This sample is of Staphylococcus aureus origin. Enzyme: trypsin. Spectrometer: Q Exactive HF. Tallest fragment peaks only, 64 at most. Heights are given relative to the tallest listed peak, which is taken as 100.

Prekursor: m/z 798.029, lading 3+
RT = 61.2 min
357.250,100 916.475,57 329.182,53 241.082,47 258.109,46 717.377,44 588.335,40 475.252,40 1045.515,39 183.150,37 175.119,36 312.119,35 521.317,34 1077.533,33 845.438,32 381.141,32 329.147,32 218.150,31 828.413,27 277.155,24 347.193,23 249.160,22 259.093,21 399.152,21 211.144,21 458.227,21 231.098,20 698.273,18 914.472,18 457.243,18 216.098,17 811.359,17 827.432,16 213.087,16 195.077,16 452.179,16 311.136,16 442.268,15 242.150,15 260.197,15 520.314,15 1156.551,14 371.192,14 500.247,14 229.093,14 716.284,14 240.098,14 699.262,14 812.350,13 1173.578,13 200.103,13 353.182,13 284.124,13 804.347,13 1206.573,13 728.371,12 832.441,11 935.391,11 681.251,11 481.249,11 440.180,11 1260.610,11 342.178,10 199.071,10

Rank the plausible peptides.
EEASANNLSDTSQEAQEIQEAK
Probability correct: 0.99

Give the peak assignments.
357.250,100[?] 916.475,57[y8] 329.182,53[y3-H2O] 241.082,47[b2-H2O] 258.109,46[internal-QE] 717.377,44[y6] 588.335,40[y5] 475.252,40[y4] 1045.515,39[y9] 183.150,37[?] 175.119,36[?] 312.119,35[b3-H2O] 521.317,34[?] 1077.533,33[?] 845.438,32[y7] 381.141,32[?] 329.147,32[internal-QEA] 218.150,31[y2] 828.413,27[y7-NH3] 277.155,24[?] 347.193,23[y3] 249.160,22[?] 259.093,21[b2] 399.152,21[b4-H2O] 211.144,21[?] 458.227,21[y4-NH3] 231.098,20[a2] 698.273,18[b7-H2O] 914.472,18[?] 457.243,18[y4-H2O] 216.098,17[internal-SQ] 811.359,17[b8-H2O] 827.432,16[y7-H2O] 213.087,16[?] 195.077,16[?] 452.179,16[?] 311.136,16[internal-QEA-H2O] 442.268,15[?] 242.150,15[internal-IQ] 260.197,15[?] 520.314,15[?] 1156.551,14[y10-NH3] 371.192,14[internal-QEI] 500.247,14[?] 229.093,14[internal-NN] 716.284,14[b7] 240.098,14[internal-QE-H2O] 699.262,14[b7-NH3] 812.350,13[b8-NH3] 1173.578,13[y10] 200.103,13[internal-AQ] 353.182,13[internal-QEI-H2O] 284.124,13[?] 804.347,13[?] 1206.573,13[?] 728.371,12[?] 832.441,11[?] 935.391,11[?] 681.251,11[?] 481.249,11[?] 440.180,11[?] 1260.610,11[y11] 342.178,10[internal-NNL] 199.071,10[?]

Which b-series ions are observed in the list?
b2 and b7.